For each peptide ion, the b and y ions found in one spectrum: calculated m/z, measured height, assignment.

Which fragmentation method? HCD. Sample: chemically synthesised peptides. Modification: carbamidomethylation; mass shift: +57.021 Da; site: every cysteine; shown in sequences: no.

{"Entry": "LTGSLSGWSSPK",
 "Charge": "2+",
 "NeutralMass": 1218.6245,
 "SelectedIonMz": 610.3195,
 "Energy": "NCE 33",
 "msms": [[147.113, 5, "y1"], [215.139, 29, "b2"], [244.166, 28, "y2"], [272.160, 1, "b3"], [331.198, 23, "y3"], [359.193, 5, "b4"], [418.230, 17, "y4"], [431.227, 1, "y8++"], [472.277, 1, "b5"], [474.743, 1, "y9++"], [559.309, 1, "b6"], [604.309, 6, "y5"], [661.330, 28, "y6"], [748.362, 66, "y7"], [861.446, 23, "y8"], [948.479, 19, "y9"], [1005.500, 100, "y10"], [1106.548, 34, "y11"]]}

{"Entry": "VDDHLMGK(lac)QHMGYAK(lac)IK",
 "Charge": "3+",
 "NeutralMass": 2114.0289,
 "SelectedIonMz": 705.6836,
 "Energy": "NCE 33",
 "msms": [[147.113, 25, "y1"], [215.103, 4, "b2"], [260.197, 13, "y2"], [330.130, 3, "b3"], [460.313, 9, "y3"], [467.188, 22, "b4"], [510.271, 11, "y8++"], [531.350, 5, "y4"], [580.273, 27, "b5"], [617.288, 12, "b10++"], [674.358, 100, "y10++"], [682.808, 3, "b11++"], [702.869, 13, "y11++"], [711.313, 16, "b6"], [711.319, 16, "b12++"], [751.435, 36, "y6"], [768.334, 3, "b7"], [768.389, 24, "y12++"], [792.850, 9, "b13++"], [824.931, 22, "y13++"], [828.369, 12, "b14++"], [882.475, 25, "y7"], [928.427, 6, "b15++"], [968.451, 10, "b8"], [1019.534, 14, "y8"], [1096.509, 15, "b9"], [1147.593, 4, "y9"], [1233.568, 3, "b10"], [1535.771, 3, "y12"]]}

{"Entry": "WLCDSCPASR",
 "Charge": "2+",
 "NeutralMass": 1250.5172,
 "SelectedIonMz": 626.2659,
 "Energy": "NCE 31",
 "msms": [[175.119, 15, "y1"], [295.639, 1, "y5++"], [300.171, 23, "b2"], [333.188, 3, "y3"], [396.669, 1, "y7++"], [430.241, 31, "y4"], [460.201, 4, "b3"], [476.684, 4, "y8++"], [533.226, 1, "y9++"], [575.228, 1, "b4"], [590.271, 18, "y5"], [662.260, 1, "b5"], [677.304, 36, "y6"], [792.331, 34, "y7"], [822.291, 1, "b6"], [919.344, 1, "b7"], [952.361, 100, "y8"], [1065.445, 26, "y9"], [1077.413, 1, "b9"]]}

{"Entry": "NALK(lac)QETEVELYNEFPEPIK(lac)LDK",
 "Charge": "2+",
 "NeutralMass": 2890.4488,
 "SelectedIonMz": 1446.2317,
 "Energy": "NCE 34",
 "msms": [[147.113, 7, "y1"], [186.087, 22, "b2"], [262.140, 12, "y2"], [299.171, 31, "b3"], [375.224, 14, "y3"], [499.287, 24, "b4"], [575.340, 65, "y4"], [627.346, 11, "b5"], [688.424, 6, "y5"], [756.389, 10, "b6"], [785.477, 100, "y6"], [857.436, 5, "b7"], [986.479, 6, "b8"], [1011.572, 91, "y8"], [1158.641, 25, "y9"], [1287.683, 6, "y10"], [1401.726, 11, "y11"], [1564.789, 14, "y12"], [1677.873, 7, "y13"]]}

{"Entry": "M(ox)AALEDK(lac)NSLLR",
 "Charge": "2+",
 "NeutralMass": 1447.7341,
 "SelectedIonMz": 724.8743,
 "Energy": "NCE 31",
 "msms": [[175.119, 58, "y1"], [219.080, 100, "b2"], [288.203, 8, "y2"], [290.117, 69, "b3"], [401.287, 5, "y3"], [401.743, 2, "y6++"], [403.201, 8, "b4"], [488.319, 12, "y4"], [602.362, 13, "y5"], [615.838, 1, "y10++"], [647.271, 3, "b6"], [651.357, 7, "y11++"], [802.478, 31, "y6"], [917.505, 42, "y7"], [1046.548, 28, "y8"], [1159.632, 68, "y9"], [1230.669, 29, "y10"], [1301.706, 3, "y11"]]}

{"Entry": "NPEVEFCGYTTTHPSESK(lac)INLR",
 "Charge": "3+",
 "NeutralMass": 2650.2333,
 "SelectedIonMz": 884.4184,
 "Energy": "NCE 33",
 "msms": [[175.119, 8, "y1"], [212.103, 27, "b2"], [288.203, 2, "y2"], [341.146, 26, "b3"], [402.246, 5, "y3"], [440.214, 7, "b4"], [466.264, 3, "y7++"], [515.330, 3, "y4"], [558.306, 5, "y9++"], [569.257, 5, "b5"], [626.836, 4, "y10++"], [677.360, 1, "y11++"], [715.446, 2, "y5"], [716.325, 1, "b6"], [727.884, 2, "y12++"], [778.407, 6, "y13++"], [802.478, 9, "y6"], [859.939, 2, "y14++"], [888.450, 11, "y15++"], [931.521, 3, "y7"], [968.905, 3, "b17++"], [1018.553, 8, "y8"], [1115.605, 100, "y9"], [1252.664, 20, "y10"], [1353.712, 9, "y11"], [1454.760, 6, "y12"], [1555.807, 6, "y13"], [1775.892, 2, "y15"]]}

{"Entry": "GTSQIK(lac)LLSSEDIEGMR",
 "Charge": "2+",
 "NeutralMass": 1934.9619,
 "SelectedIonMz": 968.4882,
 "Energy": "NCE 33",
 "msms": [[159.076, 11, "b2"], [175.119, 27, "y1"], [363.181, 25, "y3"], [374.167, 9, "b4"], [487.251, 10, "b5"], [492.223, 10, "y4"], [605.308, 33, "y5"], [687.367, 7, "b6"], [720.334, 13, "y6"], [800.451, 7, "b7"], [849.377, 8, "y7"], [936.409, 28, "y8"], [1023.441, 100, "y9"], [1136.525, 92, "y10"], [1249.609, 76, "y11"], [1444.753, 3, "b13"], [1449.725, 67, "y12"], [1562.809, 15, "y13"]]}

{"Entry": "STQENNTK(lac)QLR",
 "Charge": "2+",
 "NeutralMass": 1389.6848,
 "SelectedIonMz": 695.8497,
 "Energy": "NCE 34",
 "msms": [[175.119, 36, "y1"], [189.087, 17, "b2"], [288.203, 27, "y2"], [317.146, 6, "b3"], [359.216, 1, "y5++"], [416.262, 41, "y3"], [446.188, 6, "b4"], [473.259, 1, "y7++"], [560.231, 1, "b5"], [601.810, 1, "y9++"], [608.794, 1, "b10++"], [616.378, 40, "y4"], [674.274, 1, "b6"], [717.425, 42, "y5"], [775.322, 1, "b7"], [831.468, 49, "y6"], [945.511, 92, "y7"], [975.438, 1, "b8"], [1074.554, 100, "y8"], [1202.612, 28, "y9"]]}

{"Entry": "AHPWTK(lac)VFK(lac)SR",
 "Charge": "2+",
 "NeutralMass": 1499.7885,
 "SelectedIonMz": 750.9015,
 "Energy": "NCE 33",
 "msms": [[175.119, 7, "y1"], [209.103, 66, "b2"], [262.151, 3, "y2"], [306.156, 1, "b3"], [462.267, 5, "y3"], [505.287, 2, "y7++"], [598.327, 1, "y8++"], [609.336, 12, "y4"], [646.854, 23, "y9++"], [708.404, 13, "y5"], [908.520, 13, "y6"], [1009.568, 38, "y7"], [1195.647, 13, "y8"], [1292.700, 100, "y9"]]}

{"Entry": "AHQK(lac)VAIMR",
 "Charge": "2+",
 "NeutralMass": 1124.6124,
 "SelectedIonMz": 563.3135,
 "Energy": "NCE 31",
 "msms": [[175.119, 41, "y1"], [209.103, 100, "b2"], [306.159, 11, "y2"], [318.677, 1, "b5++"], [337.162, 27, "b3"], [354.195, 4, "b6++"], [419.243, 7, "y3"], [459.265, 2, "y7++"], [490.281, 22, "y4"], [527.795, 37, "y8++"], [537.278, 6, "b4"], [589.349, 19, "y5"], [636.346, 4, "b5"], [707.383, 6, "b6"], [789.465, 36, "y6"], [820.468, 3, "b7"], [917.524, 97, "y7"], [951.508, 1, "b8"], [1054.583, 1, "y8"]]}

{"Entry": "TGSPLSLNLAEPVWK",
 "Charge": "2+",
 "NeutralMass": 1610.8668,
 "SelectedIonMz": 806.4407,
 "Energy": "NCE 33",
 "msms": [[147.113, 85, "y1"], [159.076, 23, "b2"], [246.108, 11, "b3"], [333.192, 56, "y2"], [343.161, 14, "b4"], [456.245, 14, "b5"], [529.313, 100, "y4"], [658.356, 25, "y5"], [683.890, 9, "y12++"], [729.393, 26, "y6"], [842.477, 20, "y7"], [956.520, 44, "y8"], [1069.604, 31, "y9"], [1156.636, 56, "y10"]]}

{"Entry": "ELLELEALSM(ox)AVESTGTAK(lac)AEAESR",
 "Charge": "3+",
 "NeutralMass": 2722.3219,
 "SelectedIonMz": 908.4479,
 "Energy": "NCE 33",
 "msms": [[175.119, 23, "y1"], [243.134, 100, "b2"], [262.151, 39, "y2"], [356.218, 28, "b3"], [391.194, 14, "y3"], [462.231, 31, "y4"], [485.261, 21, "b4"], [591.273, 27, "y5"], [662.310, 75, "y6"], [798.424, 27, "b7"], [862.427, 59, "y7"], [911.508, 22, "b8"], [933.464, 46, "y8"], [1034.511, 37, "y9"], [1091.533, 66, "y10"], [1192.580, 27, "y11"], [1279.612, 36, "y12"], [1408.655, 48, "y13"]]}

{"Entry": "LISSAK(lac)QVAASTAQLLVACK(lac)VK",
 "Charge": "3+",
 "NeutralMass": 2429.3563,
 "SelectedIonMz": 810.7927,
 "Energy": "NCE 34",
 "msms": [[147.113, 38, "y1"], [227.175, 60, "b2"], [246.181, 14, "y2"], [314.207, 14, "b3"], [336.700, 6, "b6++"], [400.729, 8, "b7++"], [401.239, 5, "b4"], [446.297, 32, "y3"], [450.263, 21, "b8++"], [472.277, 8, "b5"], [485.782, 29, "b9++"], [521.301, 31, "b10++"], [564.817, 4, "b11++"], [672.393, 100, "b6"], [771.430, 7, "b15++"], [800.451, 32, "b7"], [899.520, 33, "b8"], [970.557, 29, "b9"], [1041.594, 26, "b10"], [1159.143, 30, "y21++"], [1300.711, 5, "b13"], [1428.769, 5, "b14"]]}

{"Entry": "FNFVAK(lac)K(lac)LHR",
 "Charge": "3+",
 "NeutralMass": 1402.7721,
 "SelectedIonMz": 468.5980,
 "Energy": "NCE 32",
 "msms": [[175.119, 100, "y1"], [262.119, 57, "b2"], [312.178, 27, "y2"], [313.193, 12, "y4++"], [390.208, 3, "b6++"], [413.251, 14, "y5++"], [425.262, 20, "y3"], [448.769, 62, "y6++"], [490.266, 3, "b7++"], [498.303, 32, "y7++"], [571.838, 25, "y8++"], [579.293, 11, "b5"], [625.378, 29, "y4"], [628.859, 8, "y9++"], [825.494, 20, "y5"], [896.531, 41, "y6"], [995.600, 10, "y7"], [1142.668, 1, "y8"]]}